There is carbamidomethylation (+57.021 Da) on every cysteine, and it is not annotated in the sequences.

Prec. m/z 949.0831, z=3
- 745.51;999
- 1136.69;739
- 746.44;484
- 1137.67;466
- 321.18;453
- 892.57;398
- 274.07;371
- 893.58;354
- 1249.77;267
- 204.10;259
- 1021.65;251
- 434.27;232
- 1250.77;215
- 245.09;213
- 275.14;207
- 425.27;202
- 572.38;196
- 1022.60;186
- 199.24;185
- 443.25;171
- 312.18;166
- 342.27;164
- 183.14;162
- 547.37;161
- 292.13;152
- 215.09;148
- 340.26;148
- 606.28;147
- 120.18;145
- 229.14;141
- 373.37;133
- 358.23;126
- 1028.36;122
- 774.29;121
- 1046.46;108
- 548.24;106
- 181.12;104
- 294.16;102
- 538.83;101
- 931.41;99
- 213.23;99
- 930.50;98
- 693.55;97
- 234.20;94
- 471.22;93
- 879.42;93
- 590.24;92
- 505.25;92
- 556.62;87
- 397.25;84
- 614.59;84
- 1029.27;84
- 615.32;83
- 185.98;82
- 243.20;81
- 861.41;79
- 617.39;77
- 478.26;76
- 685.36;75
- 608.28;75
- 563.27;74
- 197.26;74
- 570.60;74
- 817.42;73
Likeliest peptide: ETETFSDS(ph)S(ph)PIEIIDEFPTLISSK
Probability correct: 50%
Not ruled out: ETETFS(ph)DSS(ph)PIEIIDEFPTLISSK, 35%; ETET(ph)FSDSS(ph)PIEIIDEFPTLISSK, 5%; other, 10%
Same sequence; the site is what is uncertain.
From protein: Reticulon-4 (RTN4, Q9NQC3)
Location: 855-878
Species: Homo sapiens
Observed mass: 2844.227 Da
Fragment assignments for the first candidate: y7 = 745.51, y10 = 1136.69, y10 M+1 = 1137.67, y3 = 321.18, y8 = 892.57, y5++ = 274.07, y11 = 1249.77, y9 = 1021.65, y4 = 434.27, y11 M+1 = 1250.77, y9 M+1 = 1022.60, b4-H2O = 443.25, b3-H2O = 342.27, y5 = 547.37, imm F = 120.18, y7++ = 373.37, b9-H3PO4 = 1046.46, b2-H2O = 213.23, b12-H3PO4++ = 693.55, y2 = 234.20, b8-H3PO4 = 879.42, b5-H2O = 590.24, b5 = 608.28

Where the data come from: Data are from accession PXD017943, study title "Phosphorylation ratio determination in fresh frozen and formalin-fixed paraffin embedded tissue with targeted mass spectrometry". Sample: Homo sapiens. The sample: material: fresh frozen brain tissue; clinical group: glioblastoma multiforme. The instrument used was Orbitrap Fusion Lumos. Low-resolution MS/MS; allow 0.5 m/z on fragment masses.